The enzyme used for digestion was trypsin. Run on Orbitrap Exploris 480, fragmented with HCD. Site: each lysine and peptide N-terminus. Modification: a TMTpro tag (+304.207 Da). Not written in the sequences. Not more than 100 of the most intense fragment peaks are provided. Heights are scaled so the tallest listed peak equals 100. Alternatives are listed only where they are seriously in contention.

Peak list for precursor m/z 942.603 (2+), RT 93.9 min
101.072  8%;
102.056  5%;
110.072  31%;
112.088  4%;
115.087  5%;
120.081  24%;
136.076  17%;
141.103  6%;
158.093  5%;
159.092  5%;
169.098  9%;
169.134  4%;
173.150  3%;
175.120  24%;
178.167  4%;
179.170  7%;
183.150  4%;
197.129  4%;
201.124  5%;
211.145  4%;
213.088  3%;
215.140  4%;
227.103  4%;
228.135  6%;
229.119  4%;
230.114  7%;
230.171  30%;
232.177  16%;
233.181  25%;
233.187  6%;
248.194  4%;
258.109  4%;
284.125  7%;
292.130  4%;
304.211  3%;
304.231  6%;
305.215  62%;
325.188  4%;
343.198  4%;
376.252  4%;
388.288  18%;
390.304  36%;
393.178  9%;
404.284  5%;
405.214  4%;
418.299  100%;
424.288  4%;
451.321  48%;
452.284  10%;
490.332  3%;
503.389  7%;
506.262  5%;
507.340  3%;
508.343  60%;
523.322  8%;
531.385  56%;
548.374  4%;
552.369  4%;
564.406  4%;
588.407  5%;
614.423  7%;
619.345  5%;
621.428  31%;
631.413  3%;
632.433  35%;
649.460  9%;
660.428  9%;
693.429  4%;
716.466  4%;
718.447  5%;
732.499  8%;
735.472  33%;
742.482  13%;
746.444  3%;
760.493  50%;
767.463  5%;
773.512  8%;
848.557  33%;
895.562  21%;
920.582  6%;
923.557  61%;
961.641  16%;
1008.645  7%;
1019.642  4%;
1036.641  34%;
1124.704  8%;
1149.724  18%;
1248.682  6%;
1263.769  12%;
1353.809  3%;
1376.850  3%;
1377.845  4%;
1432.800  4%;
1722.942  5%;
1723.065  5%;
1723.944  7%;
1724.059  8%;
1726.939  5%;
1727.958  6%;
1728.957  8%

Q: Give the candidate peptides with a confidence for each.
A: LLTQYILNLGK
Confidence: 99%

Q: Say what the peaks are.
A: 101.072 immonium Q | 136.076 immonium Y | 197.129 internal LT-H2O | 215.140 internal LT | 228.135 internal LN | 230.114 internal TQ | 292.130 internal QY | 305.215 tag ion | 325.188 internal LTQ-H2O | 343.198 internal LTQ | 390.304 a1 | 393.178 internal TQY | 405.214 internal QYI | 418.299 b1 | 451.321 y1 | 490.332 y2-H2O | 503.389 a2 | 506.262 internal LTQY | 508.343 y2 | 531.385 b2 | 614.423 b3-H2O | 621.428 y3 | 632.433 b3 | 718.447 y4-NH3 | 732.499 a4 | 735.472 y4 | 742.482 b4-H2O | 760.493 b4 | 848.557 y5 | 895.562 a5 | 923.557 b5 | 961.641 y6 | 1008.645 a6 | 1036.641 b6 | 1124.704 y7 | 1149.724 b7 | 1263.769 b8 | 1353.809 y9 | 1376.850 b9 | 1377.845 b9 13C

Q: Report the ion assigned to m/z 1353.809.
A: The peak at m/z 1353.809 is the ion y9, which here means the last 9 residues (TQYILNLGK), charge 1+.

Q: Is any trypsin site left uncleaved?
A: None present.